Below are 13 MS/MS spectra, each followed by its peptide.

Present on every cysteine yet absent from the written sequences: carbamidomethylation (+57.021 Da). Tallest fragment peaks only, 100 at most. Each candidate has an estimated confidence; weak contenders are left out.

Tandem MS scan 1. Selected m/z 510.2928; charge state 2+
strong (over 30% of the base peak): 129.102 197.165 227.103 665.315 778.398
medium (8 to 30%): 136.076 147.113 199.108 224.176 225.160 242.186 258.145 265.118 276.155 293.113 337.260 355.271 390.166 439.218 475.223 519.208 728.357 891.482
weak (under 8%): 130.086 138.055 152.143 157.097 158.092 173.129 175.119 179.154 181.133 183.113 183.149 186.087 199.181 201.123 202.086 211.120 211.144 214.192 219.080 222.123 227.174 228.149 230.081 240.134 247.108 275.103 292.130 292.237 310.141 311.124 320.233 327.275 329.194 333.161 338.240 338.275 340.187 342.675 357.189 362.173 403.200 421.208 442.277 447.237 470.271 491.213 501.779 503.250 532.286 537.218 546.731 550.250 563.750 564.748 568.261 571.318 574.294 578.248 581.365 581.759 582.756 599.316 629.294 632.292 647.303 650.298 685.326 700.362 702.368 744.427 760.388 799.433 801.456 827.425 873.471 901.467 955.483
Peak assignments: 147.113 y1 +K, 276.155 y2 +E, 439.218 y3 +Y, 568.261 y4 +E, 665.315 y5 +P, 333.161 y5++, 778.398 y6 +I, 891.482 y7 +L, 242.186 b2 +KL, 355.271 b3 +I, 581.365 b5 +PE, 744.427 b6 +Y, 873.471 b7 +E, 129.102 y1-H2O, 130.086 y1-NH3, 258.145 y2-H2O, 421.208 y3-H2O, 550.250 y4-H2O, 647.303 y5-H2O, 760.388 y6-H2O, 224.176 b2-H2O, 225.160 b2-NH3, 337.260 b3-H2O, 338.240 b3-NH3, 214.192 a2, 327.275 a3, 501.779 precursor-NH3++, 183.149 IP-CO internal, 199.108 PE-CO internal, 199.181 LI-CO internal, 211.144 IP internal, 227.103 PE internal, 227.174 LI internal, 265.118 EY-CO internal, 275.103 EY-H2O internal, 293.113 EY internal, 340.187 IPE internal, 390.166 PEY internal, 503.250 IPEY internal, 519.208 PEYE internal, 136.076 Y immonium
Peptide candidates:
- KLIPEYEK: 99%
Explained intensity: 74%
Neutral mass: 1018.571 Da

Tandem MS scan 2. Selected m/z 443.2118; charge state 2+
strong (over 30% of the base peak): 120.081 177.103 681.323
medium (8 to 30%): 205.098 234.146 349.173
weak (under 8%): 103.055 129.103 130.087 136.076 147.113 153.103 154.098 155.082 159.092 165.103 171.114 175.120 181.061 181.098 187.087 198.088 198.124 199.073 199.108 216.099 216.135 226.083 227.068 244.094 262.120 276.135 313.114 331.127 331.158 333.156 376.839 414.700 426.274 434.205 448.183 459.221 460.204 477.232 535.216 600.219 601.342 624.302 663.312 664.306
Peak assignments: 147.113 y1 +K, 234.146 y2 +S, 349.173 y3 +D, 477.232 y4 +Q, 624.302 y5 +F, 681.323 y6 +G, 414.700 y7++ +F, 205.098 b2 +GF, 262.120 b3 +G, 129.103 y1-H2O, 130.087 y1-NH3, 216.135 y2-H2O, 459.221 y4-H2O, 460.204 y4-NH3, 663.312 y6-H2O, 187.087 b2-H2O, 177.103 a2, 434.205 precursor-H2O++, 216.099 QD-CO internal, 244.094 QD internal, 276.135 FQ internal, 313.114 QDS-H2O internal, 331.127 QDS internal, 333.156 GFQ internal, 448.183 GFQD internal, 120.081 F immonium
Peptide candidates:
- GFGFQDSK: 99%
Explained intensity: 88%
Neutral mass: 884.409 Da

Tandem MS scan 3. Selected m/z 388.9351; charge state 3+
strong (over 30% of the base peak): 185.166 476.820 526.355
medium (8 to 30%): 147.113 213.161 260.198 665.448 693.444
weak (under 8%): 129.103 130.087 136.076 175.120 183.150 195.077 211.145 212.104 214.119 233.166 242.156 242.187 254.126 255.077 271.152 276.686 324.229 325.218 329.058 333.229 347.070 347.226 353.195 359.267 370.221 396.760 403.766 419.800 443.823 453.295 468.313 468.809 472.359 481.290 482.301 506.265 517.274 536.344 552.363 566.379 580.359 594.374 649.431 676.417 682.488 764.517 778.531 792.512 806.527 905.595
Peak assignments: 147.113 y1 +K, 260.198 y2 +L, 359.267 y3 +V, 682.488 y6 +PLL, 419.800 y7++ +R, 476.820 y8++ +N, 526.355 y9++ +V, 213.161 b2 +IV, 242.156 b4++ +NR, 580.359 b5 +P, 693.444 b6 +L, 347.226 b6++, 806.527 b7 +L, 403.766 b7++, 905.595 b8 +V, 129.103 y1-H2O, 130.087 y1-NH3, 242.187 y2-H2O, 676.417 b6-NH3, 185.166 a2, 552.363 a5, 665.448 a6, 778.531 a7, 183.150 PL-CO internal, 211.145 PL internal, 214.119 VN internal, 271.152 NR internal, 324.229 PLL internal, 370.221 VNR internal, 481.290 NRPL internal
Peptide candidates:
- IVNRPLLVLK: 99%
Explained intensity: 85%
Neutral mass: 1163.783 Da

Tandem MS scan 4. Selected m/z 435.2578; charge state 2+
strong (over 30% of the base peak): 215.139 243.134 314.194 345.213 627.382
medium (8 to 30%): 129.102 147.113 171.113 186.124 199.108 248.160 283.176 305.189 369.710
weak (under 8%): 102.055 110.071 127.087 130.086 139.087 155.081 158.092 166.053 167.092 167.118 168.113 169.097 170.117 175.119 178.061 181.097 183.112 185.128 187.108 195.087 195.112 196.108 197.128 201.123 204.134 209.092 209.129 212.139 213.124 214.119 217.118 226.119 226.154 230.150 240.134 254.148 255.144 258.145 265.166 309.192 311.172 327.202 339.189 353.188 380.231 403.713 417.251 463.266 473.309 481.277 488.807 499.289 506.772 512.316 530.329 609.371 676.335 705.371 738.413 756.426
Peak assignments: 147.113 y1 +K, 248.160 y2 +T, 345.213 y3 +P, 473.309 y4 +K, 530.329 y5 +G, 627.382 y6 +P, 314.194 y6++, 756.426 y7 +E, 243.134 b2 +IE, 129.102 y1-H2O, 130.086 y1-NH3, 230.150 y2-H2O, 327.202 y3-H2O, 512.316 y5-H2O, 609.371 y6-H2O, 305.189 y6-H2O++, 738.413 y7-H2O, 369.710 y7-H2O++, 254.148 b5-H2O++, 215.139 a2, 127.087 PG-CO internal, 155.081 PG internal, 171.113 PT-CO internal, 181.097 PT-H2O internal, 186.124 GK internal, 199.108 PT internal, 226.154 KP internal, 283.176 PGK internal, 380.231 PGKP internal, 481.277 PGKPT internal, 102.055 E immonium
Peptide candidates:
- IEPGKPTK: 99%
Explained intensity: 85%
Neutral mass: 868.501 Da

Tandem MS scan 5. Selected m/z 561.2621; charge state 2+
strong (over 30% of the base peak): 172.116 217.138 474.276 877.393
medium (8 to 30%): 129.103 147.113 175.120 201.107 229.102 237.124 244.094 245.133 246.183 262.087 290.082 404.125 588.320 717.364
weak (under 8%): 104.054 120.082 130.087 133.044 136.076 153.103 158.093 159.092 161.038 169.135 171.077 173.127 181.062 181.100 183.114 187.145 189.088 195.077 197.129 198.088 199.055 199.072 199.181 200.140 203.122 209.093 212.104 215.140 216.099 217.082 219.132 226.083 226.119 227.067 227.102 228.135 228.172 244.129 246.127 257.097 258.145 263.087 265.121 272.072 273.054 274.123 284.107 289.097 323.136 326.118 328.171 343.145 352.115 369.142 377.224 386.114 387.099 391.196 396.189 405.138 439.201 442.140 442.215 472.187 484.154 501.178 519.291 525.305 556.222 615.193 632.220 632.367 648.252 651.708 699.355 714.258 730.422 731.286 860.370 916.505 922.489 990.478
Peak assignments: 147.113 y1 +K, 246.183 y2 +V, 377.224 y3 +M, 474.276 y4 +P, 588.320 y5 +N, 717.364 y6 +E, 877.393 y7 +C, 439.201 y7++, 990.478 y8 +L, 245.133 b2 +ML, 648.252 b5 +CEN, 129.103 y1-H2O, 130.087 y1-NH3, 228.172 y2-H2O, 699.355 y6-H2O, 860.370 y7-NH3, 217.138 a2, 328.171 PMV internal, 343.145 NPM internal, 386.114 CEN-H2O internal, 404.125 CEN internal, 442.215 NPMV internal, 472.187 ENPM internal, 501.178 CENP internal, 104.054 M immonium, 133.044 C(cam) immonium
Peptide candidates:
- MLCENPMVK: 99%
Explained intensity: 47%
Neutral mass: 1120.510 Da

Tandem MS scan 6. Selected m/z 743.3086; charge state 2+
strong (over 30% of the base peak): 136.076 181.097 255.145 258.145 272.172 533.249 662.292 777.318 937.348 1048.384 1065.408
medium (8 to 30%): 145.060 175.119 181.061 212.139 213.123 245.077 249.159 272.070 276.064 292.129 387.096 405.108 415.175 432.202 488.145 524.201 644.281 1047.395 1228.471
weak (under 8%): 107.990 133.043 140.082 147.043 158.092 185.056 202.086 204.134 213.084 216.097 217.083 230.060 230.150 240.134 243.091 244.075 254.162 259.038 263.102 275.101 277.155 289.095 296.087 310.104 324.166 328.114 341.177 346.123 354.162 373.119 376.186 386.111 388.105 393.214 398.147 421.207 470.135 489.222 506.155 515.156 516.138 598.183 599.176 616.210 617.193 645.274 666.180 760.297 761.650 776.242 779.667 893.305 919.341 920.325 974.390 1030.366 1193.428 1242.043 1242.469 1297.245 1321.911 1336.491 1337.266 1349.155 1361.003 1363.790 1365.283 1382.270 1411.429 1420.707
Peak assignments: 175.119 y1 +R, 272.172 y2 +P, 432.202 y3 +C, 533.249 y4 +T, 662.292 y5 +E, 777.318 y6 +D, 937.348 y7 +C, 1065.408 y8 +Q, 1228.471 y9 +Y, 145.060 b2 +SG, 258.145 b3 +L, 421.207 b4 +Y, 158.092 y1-NH3, 254.162 y2-H2O, 255.145 y2-NH3, 415.175 y3-NH3, 644.281 y5-H2O, 760.297 y6-NH3, 919.341 y7-H2O, 920.325 y7-NH3, 1047.395 y8-H2O, 1048.384 y8-NH3, 524.201 y8-H2O++, 240.134 b3-H2O, 230.150 a3, 393.214 a4, 217.083 DE-CO internal, 245.077 DE internal, 249.159 LY-CO internal, 276.064 CD internal, 277.155 LY internal, 289.095 QC internal, 292.129 YQ internal, 328.114 DET-H2O internal, 346.123 DET internal, 387.096 CDE-H2O internal, 405.108 CDE internal, 506.155 CDET internal, 133.043 C(cam) immonium, 136.076 Y immonium
Peptide candidates:
- SGLYQCDETCPR: 99%
Explained intensity: 77%
Neutral mass: 1484.603 Da

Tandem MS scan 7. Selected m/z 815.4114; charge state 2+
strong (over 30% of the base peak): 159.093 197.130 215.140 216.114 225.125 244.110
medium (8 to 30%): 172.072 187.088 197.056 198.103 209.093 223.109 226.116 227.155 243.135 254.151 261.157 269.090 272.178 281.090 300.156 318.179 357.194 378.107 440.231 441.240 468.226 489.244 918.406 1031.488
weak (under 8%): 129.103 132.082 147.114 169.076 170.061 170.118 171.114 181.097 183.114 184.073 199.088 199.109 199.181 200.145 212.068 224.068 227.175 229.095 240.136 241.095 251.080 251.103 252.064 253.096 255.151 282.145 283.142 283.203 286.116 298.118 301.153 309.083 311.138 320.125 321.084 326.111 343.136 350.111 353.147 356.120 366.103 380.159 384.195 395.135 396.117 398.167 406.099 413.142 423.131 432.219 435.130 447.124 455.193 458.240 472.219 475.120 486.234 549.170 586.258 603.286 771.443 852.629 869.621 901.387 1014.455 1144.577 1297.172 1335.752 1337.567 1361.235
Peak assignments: 147.114 y1 +K, 261.157 y2 +N, 318.179 y3 +G, 432.219 y4 +N, 489.244 y5 +G, 603.286 y6 +N, 918.406 y10, 1031.488 y11 +L, 1144.577 y12 +I, 243.135 b2 +EL, 300.156 b3 +G, 486.234 b4 +W, 129.103 y1-H2O, 301.153 y3-NH3, 472.219 y5-NH3, 586.258 y6-NH3, 901.387 y10-NH3, 1014.455 y11-NH3, 225.125 b2-H2O, 282.145 b3-H2O, 468.226 b4-H2O, 215.140 a2, 458.240 a4, 229.095 GNG internal, 286.116 GNN internal, 343.136 GNNG internal, 357.194 LGW internal, 159.093 W immonium
Peptide candidates:
- ELGWILGSGNNGNGNK: 99%
Explained intensity: 41%
Neutral mass: 1628.808 Da

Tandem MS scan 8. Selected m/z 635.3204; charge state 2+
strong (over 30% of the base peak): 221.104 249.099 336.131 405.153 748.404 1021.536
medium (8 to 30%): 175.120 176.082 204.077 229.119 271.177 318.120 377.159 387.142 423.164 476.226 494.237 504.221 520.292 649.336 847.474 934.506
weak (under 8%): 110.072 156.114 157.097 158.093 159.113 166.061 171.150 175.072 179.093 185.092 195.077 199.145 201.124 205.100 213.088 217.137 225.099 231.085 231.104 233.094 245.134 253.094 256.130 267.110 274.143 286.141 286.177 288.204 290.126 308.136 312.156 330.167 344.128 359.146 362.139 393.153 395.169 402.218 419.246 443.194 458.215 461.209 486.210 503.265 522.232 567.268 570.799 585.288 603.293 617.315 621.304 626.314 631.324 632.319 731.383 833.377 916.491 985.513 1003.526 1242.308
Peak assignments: 175.120 y1 +R, 288.204 y2 +L, 419.246 y3 +M, 520.292 y4 +T, 649.336 y5 +E, 748.404 y6 +V, 847.474 y7 +V, 934.506 y8 +S, 1021.536 y9 +S, 249.099 b2 +(pyro)-QH, 336.131 b3 +S, 423.164 b4 +S, 522.232 b5 +V, 621.304 b6 +V, 158.093 y1-NH3, 271.177 y2-NH3, 402.218 y3-NH3, 503.265 y4-NH3, 631.324 y5-H2O, 731.383 y6-NH3, 916.491 y8-H2O, 1003.526 y9-H2O, 570.799 y10-H2O++, 318.120 b3-H2O, 405.153 b4-H2O, 504.221 b5-H2O, 603.293 b6-H2O, 833.377 b8-H2O, 221.104 a2, 308.136 a3, 395.169 a4, 494.237 a5, 626.314 precursor-H2O++, 171.150 VV-CO internal, 175.072 SS internal, 199.145 VV internal, 201.124 VE-CO internal, 205.100 TM-CO internal, 217.137 ML-CO internal, 225.099 HS internal, 229.119 VE internal, 233.094 TM internal, 245.134 ML internal, 256.130 SSV-H2O internal, 274.143 SSV internal, 286.177 SVV internal, 312.156 VET-H2O internal, 330.167 VET internal, 344.128 ETM-H2O internal, 362.139 ETM internal, 461.209 VETM internal, 110.072 H immonium
Peptide candidates:
- (pyro)-QHSSVVETMLR: 99%
Explained intensity: 83%
Neutral mass: 1268.626 Da

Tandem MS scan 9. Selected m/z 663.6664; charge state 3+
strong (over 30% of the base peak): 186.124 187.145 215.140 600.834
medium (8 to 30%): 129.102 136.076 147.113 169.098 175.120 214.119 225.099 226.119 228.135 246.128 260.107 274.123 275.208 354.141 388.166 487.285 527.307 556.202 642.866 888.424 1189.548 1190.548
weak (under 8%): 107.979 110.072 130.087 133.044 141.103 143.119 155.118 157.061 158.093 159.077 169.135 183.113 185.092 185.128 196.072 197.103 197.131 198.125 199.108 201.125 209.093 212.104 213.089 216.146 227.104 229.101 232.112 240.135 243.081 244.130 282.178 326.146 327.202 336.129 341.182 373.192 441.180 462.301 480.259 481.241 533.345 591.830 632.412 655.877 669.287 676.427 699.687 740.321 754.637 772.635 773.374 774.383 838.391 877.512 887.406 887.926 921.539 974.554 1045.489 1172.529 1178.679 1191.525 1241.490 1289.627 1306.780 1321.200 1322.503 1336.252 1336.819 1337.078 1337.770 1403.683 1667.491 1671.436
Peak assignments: 147.113 y1 +K, 275.208 y2 +K, 487.285 y4 +PD, 773.374 y7 +GND, 1045.489 y10 +SAN, 1189.548 y12 +GS, 838.391 y16++, 887.926 y17++ +V, 215.140 b2 +TL, 129.102 y1-H2O, 130.087 y1-NH3, 1172.529 y12-NH3, 197.131 b2-H2O, 187.145 a2, 226.119 VGS-H2O internal, 244.130 VGS internal, 327.202 LNV internal, 341.182 PDK internal, 373.192 LVC internal, 388.166 CLN internal, 133.044 C(cam) immonium, 216.146 b2 13C, 888.424 y17++ 13C, 1190.548 y12 13C
Peptide candidates:
- TLVCLNVGSSANGNDPDKK: 99%
Explained intensity: 36%
Neutral mass: 1987.977 Da

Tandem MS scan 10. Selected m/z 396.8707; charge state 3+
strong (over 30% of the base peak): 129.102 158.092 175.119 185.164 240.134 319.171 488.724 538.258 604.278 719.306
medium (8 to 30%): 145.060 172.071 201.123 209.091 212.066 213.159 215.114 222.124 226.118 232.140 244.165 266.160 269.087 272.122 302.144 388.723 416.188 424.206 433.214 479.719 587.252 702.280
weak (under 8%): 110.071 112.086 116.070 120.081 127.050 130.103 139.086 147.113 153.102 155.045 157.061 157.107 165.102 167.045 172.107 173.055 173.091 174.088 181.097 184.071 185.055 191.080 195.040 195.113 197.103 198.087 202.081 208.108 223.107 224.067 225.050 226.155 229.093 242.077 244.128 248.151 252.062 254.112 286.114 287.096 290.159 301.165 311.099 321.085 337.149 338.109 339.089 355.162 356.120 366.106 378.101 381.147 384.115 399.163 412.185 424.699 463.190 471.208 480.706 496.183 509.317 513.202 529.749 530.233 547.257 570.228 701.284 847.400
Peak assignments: 175.119 y1 +R, 232.140 y2 +G, 319.171 y3 +S, 433.214 y4 +N, 547.257 y5 +N, 604.278 y6 +G, 719.306 y7 +D, 847.400 y8 +K, 424.206 y8++, 488.724 y9++ +E, 538.258 y10++ +V, 213.159 b2 +LV, 157.107 y1-H2O, 158.092 y1-NH3, 215.114 y2-NH3, 302.144 y3-NH3, 416.188 y4-NH3, 208.108 y4-H2O++, 530.233 y5-NH3, 587.252 y6-NH3, 702.280 y7-NH3, 479.719 y9-H2O++, 529.749 y10-NH3++, 185.164 a2, 127.050 SG-H2O internal, 145.060 SG internal, 172.071 GN internal, 173.055 DG internal, 174.088 NS-CO internal, 184.071 NS-H2O internal, 202.081 NS internal, 229.093 NN internal, 244.128 KD internal, 286.114 GNN internal, 287.096 DGN internal, 112.086 R-NH3 immonium
Peptide candidates:
- LVEKDGNNSGR: 99%
Explained intensity: 56%
Neutral mass: 1187.590 Da

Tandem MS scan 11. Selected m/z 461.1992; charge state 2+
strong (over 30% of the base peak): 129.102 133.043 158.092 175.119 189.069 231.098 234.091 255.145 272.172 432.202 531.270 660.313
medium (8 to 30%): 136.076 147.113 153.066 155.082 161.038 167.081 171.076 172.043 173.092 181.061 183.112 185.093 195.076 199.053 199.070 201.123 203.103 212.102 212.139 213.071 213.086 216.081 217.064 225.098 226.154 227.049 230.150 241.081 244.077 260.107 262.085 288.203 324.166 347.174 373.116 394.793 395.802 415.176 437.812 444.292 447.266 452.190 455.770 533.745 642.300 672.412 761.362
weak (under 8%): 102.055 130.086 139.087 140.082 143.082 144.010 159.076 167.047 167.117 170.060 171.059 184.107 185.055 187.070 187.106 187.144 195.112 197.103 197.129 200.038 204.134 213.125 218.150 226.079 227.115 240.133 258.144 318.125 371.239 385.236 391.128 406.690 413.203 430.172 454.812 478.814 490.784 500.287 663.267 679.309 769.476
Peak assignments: 175.119 y1 +R, 272.172 y2 +P, 432.202 y3 +C, 531.270 y4 +V, 660.313 y5 +E, 761.362 y6 +T, 262.085 b2 +CT, 391.128 b3 +E, 158.092 y1-NH3, 255.145 y2-NH3, 415.176 y3-NH3, 642.300 y5-H2O, 244.077 b2-H2O, 373.116 b3-H2O, 133.043 a1, 234.091 a2, 452.190 precursor-H2O++, 102.055 E immonium
Peptide candidates:
- CTEVCPR: 99%
Explained intensity: 40%
Neutral mass: 920.384 Da

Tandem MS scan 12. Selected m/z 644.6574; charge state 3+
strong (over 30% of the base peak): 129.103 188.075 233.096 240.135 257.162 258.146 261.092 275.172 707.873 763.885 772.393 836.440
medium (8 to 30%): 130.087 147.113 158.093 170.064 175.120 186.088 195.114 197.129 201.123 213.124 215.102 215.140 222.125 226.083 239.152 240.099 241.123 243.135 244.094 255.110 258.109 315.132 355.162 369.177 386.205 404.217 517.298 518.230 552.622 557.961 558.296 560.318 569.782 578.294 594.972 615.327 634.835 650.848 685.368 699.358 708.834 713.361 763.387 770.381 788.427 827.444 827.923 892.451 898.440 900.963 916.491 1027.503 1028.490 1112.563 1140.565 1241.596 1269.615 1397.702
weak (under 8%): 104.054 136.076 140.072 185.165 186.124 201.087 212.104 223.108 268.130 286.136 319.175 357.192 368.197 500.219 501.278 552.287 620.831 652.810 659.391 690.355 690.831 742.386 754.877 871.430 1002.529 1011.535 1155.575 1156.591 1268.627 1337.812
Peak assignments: 147.113 y1 +K, 275.172 y2 +Q, 404.217 y3 +E, 517.298 y4 +L, 501.278 y8++, 615.327 y10++ +LD, 650.848 y11++ +A, 707.873 y12++ +N, 772.393 y13++ +E, 836.440 y14++ +K, 557.961 y14+++, 900.963 y15++ +E, 261.092 b2 +ME, 518.230 b4 +KE, 129.103 y1-H2O, 130.087 y1-NH3, 257.162 y2-H2O, 258.146 y2-NH3, 386.205 y3-H2O, 1397.702 y12-NH3, 699.358 y12-NH3++, 763.387 y13-H2O++, 763.885 y13-NH3++, 827.444 y14-H2O++, 827.923 y14-NH3++, 892.451 y15-NH3++, 186.088 b3-H2O++, 500.219 b4-H2O, 1140.565 b10-H2O, 233.096 a2, 201.087 AE internal, 215.140 LE-CO internal, 226.083 EN-H2O internal, 240.099 EQ-H2O internal, 243.135 LE internal, 244.094 EN internal, 258.109 EQ internal, 315.132 ENA internal, 357.192 RAE internal, 104.054 M immonium, 558.296 y14+++ 13C
Peptide candidates:
- MEKENALDRAEQLEQK: 99%
Explained intensity: 57%
Neutral mass: 1930.950 Da

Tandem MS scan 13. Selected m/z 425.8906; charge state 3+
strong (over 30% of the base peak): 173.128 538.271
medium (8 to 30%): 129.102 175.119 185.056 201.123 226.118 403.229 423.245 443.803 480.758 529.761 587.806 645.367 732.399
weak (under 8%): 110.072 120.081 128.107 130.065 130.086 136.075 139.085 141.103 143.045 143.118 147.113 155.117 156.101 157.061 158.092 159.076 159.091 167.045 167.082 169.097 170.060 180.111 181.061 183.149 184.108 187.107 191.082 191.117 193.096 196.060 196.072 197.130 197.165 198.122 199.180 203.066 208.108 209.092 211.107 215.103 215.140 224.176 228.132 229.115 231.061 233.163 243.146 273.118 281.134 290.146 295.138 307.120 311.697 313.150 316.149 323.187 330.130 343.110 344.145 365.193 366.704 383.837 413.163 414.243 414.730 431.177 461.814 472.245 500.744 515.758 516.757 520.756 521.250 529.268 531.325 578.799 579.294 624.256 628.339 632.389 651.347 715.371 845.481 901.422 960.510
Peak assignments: 175.119 y1 +R, 290.146 y2 +D, 403.229 y3 +I, 531.325 y4 +K, 645.367 y5 +N, 323.187 y5++, 732.399 y6 +S, 366.704 y6++, 845.481 y7 +L, 423.245 y7++, 960.510 y8 +D, 480.758 y8++, 538.271 y9++ +D, 587.806 y10++ +V, 201.123 b2 +TV, 316.149 b3 +D, 431.177 b4 +D, 158.092 y1-NH3, 273.118 y2-NH3, 628.339 y5-NH3, 715.371 y6-NH3, 414.243 y7-H2O++, 414.730 y7-NH3++, 472.245 y8-NH3++, 529.268 y9-H2O++, 529.761 y9-NH3++, 578.799 y10-H2O++, 579.294 y10-NH3++, 413.163 b4-H2O, 173.128 a2, 187.107 VD-CO internal, 203.066 DD-CO internal, 215.103 VD internal, 231.061 DD internal, 243.146 NK internal, 330.130 VDD internal, 344.145 DDL internal
Peptide candidates:
- TVDDLSNKIDR: 99%
Explained intensity: 71%
Neutral mass: 1274.650 Da

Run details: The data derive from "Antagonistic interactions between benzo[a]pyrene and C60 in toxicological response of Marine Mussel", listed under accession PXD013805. Species: Mytilus galloprovincialis. Recorded for this sample: material: digestive gland. Proteolysis was carried out with trypsin. The peptides were measured on LTQ Orbitrap Velos.